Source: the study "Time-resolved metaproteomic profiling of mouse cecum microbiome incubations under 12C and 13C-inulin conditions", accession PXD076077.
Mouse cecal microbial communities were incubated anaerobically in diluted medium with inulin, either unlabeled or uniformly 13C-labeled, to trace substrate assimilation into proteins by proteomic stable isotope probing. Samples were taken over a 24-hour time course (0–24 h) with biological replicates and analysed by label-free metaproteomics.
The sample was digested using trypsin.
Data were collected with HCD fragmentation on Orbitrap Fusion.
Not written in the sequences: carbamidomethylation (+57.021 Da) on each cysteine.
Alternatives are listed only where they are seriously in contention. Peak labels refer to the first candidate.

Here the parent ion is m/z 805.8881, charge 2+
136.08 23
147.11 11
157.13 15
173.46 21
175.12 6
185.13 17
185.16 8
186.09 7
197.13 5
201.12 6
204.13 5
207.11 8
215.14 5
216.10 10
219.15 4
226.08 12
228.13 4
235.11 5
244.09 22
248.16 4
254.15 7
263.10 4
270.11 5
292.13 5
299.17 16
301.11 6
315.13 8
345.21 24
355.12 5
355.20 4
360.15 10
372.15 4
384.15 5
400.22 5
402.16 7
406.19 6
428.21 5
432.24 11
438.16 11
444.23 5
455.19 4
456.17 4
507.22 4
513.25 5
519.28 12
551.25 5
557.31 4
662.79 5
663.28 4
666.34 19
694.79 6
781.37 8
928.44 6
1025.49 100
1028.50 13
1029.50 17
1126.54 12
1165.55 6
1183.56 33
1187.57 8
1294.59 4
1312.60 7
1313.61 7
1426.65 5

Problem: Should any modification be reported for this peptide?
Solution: No modification to report.

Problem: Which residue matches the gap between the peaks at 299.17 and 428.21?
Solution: The separation is 129.04, consistent with glutamate (E) at residue mass 129.04.

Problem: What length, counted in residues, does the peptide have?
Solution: 15 residues.

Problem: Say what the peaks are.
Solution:
147.11	y_1 +K
248.16	y_2 +T
345.21	y_3 +P
432.24	y_4 +S
519.28	y_5 +S
666.34	y_6 +F
781.37	y_7 +D
928.44	y_8 +F
1025.49	y_9 +P
513.25	y_9++
1126.54	y_10 +T
1183.56	y_11 +G
1312.60	y_12 +E
1426.65	y_13 +N
185.13	b_2 +IA
299.17	b_3 +N
428.21	b_4 +E
1165.55	y_11-H2O
1294.59	y_12-H2O
157.13	a_2
400.22	a_4
186.09	int(AN)
207.11	int(FS-CO)
216.10	int(NE-CO)
226.08	int(NE-H2O)
235.11	int(FS)
244.09	int(NE)
263.10	int(FD)
301.11	int(NEG)
315.13	int(ANE)
360.15	int(PFD)
372.15	int(ANEG)
402.16	int(NEGT)
507.22	int(PFDF)
1313.61	y_12 iso1

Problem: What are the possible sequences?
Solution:
1) IANEGTPFDFSSPTK	99%

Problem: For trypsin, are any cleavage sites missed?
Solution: Missed cleavages: none.

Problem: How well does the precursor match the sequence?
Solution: The calculated m/z is 805.8885, so the error is -0.5 ppm.

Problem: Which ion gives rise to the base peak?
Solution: Peak m/z 1025.49 -> y_9: the last 9 residues (PFDFSSPTK), charge 1+.